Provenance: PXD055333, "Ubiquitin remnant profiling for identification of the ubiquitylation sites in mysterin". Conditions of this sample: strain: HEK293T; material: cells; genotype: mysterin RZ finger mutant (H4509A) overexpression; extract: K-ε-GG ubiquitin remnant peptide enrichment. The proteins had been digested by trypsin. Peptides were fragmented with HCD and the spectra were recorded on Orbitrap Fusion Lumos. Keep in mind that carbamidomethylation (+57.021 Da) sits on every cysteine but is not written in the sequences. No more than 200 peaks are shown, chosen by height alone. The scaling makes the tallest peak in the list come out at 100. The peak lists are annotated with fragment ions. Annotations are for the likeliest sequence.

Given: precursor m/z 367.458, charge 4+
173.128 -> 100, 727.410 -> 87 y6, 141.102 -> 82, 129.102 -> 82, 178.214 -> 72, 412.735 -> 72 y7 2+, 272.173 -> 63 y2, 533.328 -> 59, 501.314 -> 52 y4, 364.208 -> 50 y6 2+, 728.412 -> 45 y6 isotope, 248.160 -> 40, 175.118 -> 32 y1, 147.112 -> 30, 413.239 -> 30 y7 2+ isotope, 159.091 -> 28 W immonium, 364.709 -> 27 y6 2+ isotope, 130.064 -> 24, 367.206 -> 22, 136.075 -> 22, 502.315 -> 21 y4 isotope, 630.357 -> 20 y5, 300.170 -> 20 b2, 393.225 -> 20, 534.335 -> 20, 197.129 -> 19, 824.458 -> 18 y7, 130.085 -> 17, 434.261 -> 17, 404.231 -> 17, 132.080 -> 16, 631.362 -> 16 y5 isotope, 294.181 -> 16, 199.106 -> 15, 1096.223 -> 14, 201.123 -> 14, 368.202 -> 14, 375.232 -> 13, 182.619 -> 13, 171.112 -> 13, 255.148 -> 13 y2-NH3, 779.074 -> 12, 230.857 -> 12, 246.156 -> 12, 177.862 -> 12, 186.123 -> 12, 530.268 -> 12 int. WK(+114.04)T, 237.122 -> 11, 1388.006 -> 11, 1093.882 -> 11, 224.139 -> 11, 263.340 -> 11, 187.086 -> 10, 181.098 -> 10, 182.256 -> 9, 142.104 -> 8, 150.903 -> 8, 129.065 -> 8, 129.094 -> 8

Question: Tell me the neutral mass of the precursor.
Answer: The value is 1465.803 Da, the product of (m/z − 1.00728) and 4.

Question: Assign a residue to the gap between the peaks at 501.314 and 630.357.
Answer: The observed gap, 129.043, agrees with the residue mass of glutamate (E), 129.043.

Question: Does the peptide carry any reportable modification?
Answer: Modified: yes (a diglycine remnant of ubiquitin on K3).

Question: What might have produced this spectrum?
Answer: LWK(+114.04)TPPETKPR
How sure: secure, 99%

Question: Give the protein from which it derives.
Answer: Synaptosomal-associated protein 47 (SNAP47, Q5SQN1), residues 228 to 238.